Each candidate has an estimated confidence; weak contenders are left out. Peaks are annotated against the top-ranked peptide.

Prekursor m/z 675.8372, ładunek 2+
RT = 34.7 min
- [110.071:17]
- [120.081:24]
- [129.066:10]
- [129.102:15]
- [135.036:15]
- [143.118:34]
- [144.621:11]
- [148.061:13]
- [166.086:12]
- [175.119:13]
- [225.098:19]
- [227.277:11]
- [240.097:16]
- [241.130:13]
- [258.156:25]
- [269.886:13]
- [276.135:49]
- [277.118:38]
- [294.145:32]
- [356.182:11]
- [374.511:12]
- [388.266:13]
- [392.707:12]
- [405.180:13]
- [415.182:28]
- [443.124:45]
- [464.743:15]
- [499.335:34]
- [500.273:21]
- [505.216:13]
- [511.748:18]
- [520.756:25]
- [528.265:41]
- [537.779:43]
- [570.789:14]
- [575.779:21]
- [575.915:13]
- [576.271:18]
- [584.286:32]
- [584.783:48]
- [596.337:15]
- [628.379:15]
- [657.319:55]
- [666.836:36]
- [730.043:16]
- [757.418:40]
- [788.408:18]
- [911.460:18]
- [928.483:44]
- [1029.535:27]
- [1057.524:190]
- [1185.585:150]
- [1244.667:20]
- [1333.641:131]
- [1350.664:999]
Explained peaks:
ion	m/z
p	1350.664
b9	1057.524
b10	1185.585
y2-H2O	276.135
b10-NH3++	584.783
b8	928.483
b6	757.418
y2-NH3	277.118
p-H2O++	666.836
b4	499.335
y2	294.145
b10-H2O++	584.286
a9	1029.535
b2	258.156
b9-NH3++	520.756
F immonium	120.081
LKEE internal	500.273
b8-NH3	911.460
b8++	464.743
b5	628.379
b2-NH3	241.130
y3-H2O	405.180
y1	166.086
Putative peptide: TRLKEEGNEQF, confident
Mods: none
Elemental formula: C57H91N17O21
Precursor error: +1.7 ppm
Explained intensity: 72%
Cleavages seen: 7 of 10
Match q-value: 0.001
Protein: Tetratricopeptide repeat protein 1 (TTC1, Q99614)
Protein positions: 117-127
Taxon: Homo sapiens
Neutral mass: 1349.660 Da

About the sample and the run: Organism of origin: Homo sapiens. Sample details: material: primary tumor tissue (colon); clinical group: colorectal adenocarcinoma; extract: HLA class I peptides (W6/32 immunoprecipitation). There was no protease digestion in this experiment. Data acquired on Orbitrap Ascend.